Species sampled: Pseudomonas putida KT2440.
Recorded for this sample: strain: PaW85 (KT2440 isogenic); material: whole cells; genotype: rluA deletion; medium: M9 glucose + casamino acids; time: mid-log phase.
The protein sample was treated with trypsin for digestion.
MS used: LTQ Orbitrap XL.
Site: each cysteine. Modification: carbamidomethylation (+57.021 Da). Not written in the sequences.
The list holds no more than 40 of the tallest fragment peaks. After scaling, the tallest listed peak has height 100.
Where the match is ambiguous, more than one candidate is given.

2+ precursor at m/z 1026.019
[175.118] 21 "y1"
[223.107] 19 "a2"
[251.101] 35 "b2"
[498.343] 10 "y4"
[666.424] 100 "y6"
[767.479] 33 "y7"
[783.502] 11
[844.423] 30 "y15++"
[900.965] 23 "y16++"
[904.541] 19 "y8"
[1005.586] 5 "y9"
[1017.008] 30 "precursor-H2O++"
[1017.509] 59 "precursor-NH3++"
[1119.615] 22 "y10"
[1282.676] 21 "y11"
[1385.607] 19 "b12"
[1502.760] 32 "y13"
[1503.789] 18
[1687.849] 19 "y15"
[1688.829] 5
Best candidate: SYIGQGYYNTHTPAPILR
Probability: 0.99
Formula: C94H139N25O27
Intensity explained: 94%
Bonds covered: 11 of 17
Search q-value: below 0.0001
Protein: Glycine dehydrogenase (decarboxylating) 1 (gcvP1, Q88P65)
Protein positions: 80-97
Measured neutral mass: 2050.023 Da
Stretches of unproven order: S1-Y2, G4-Q5, G6-Y7, P13-A14, P15-L17